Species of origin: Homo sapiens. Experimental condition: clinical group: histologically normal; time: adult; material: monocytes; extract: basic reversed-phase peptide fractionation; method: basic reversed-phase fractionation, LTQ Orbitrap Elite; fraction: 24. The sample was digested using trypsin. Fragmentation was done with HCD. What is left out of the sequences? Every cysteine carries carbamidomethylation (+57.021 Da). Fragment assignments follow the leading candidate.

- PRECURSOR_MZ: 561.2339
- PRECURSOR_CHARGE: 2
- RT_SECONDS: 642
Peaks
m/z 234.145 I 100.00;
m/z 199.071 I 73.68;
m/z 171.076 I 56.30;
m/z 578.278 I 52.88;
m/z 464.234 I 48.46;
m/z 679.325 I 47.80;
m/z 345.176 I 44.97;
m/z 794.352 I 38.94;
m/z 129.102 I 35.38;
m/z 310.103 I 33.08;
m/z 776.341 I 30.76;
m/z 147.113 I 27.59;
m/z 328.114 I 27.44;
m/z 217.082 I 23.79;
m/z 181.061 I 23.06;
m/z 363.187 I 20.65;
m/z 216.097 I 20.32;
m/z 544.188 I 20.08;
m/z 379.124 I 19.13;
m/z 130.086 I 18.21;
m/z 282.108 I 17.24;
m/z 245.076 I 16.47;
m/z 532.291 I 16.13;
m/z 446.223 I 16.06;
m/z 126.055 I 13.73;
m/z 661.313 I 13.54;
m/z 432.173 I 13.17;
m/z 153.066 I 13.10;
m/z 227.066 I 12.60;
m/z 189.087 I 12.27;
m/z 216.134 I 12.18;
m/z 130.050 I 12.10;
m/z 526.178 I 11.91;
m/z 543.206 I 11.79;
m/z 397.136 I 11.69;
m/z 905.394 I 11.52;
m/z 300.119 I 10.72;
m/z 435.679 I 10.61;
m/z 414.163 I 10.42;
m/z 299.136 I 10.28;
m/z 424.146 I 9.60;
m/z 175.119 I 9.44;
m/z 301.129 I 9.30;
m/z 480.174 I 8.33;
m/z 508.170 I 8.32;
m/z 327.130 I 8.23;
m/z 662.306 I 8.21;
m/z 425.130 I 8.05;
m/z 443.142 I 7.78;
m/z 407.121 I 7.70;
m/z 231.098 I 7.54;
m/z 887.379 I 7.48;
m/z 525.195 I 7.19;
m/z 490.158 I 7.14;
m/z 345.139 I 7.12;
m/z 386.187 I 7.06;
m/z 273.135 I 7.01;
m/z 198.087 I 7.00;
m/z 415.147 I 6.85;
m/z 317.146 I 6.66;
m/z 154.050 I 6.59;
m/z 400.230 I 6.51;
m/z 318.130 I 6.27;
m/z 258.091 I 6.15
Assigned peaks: 147.11 is y1; 234.15 is y2; 363.19 is y3; 464.23 is y4; 578.28 is y5; 679.33 is y6; 794.35 is y7; 199.07 is b2; 328.11 is b3; 443.14 is b4; 544.19 is b5; 129.10 is y1-H2O; 130.09 is y1-NH3; 216.13 is y2-H2O; 345.18 is y3-H2O; 446.22 is y4-H2O; 661.31 is y6-H2O; 776.34 is y7-H2O; 181.06 is b2-H2O; 310.10 is b3-H2O; 425.13 is b4-H2O; 526.18 is b5-H2O; 171.08 is a2; 300.12 is a3; 415.15 is a4; 189.09 is internal-SE-CO; 198.09 is internal-TN-H2O; 216.10 is internal-TN; 217.08 is internal-SE; 227.07 is internal-ED-H2O; 231.10 is internal-TE; 245.08 is internal-ED; 299.14 is internal-TNT-H2O; 317.15 is internal-TNT; 318.13 is internal-TES; 327.13 is internal-NTE-H2O; 345.14 is internal-NTE; 432.17 is internal-DTNT
Match: [-17.0265]-QSEDTNTESK (prob. 99%)
Calculated monoisotopic mass: 1120.4520 Da | Intensity explained: 78% | Bonds covered: 8 of 9 | From protein: Luc7-like protein 3 (LUC7L3, O95232) | Protein positions: 399-408 | Neutral mass: 1120.453 Da | Stretches of unproven order: Q1-S2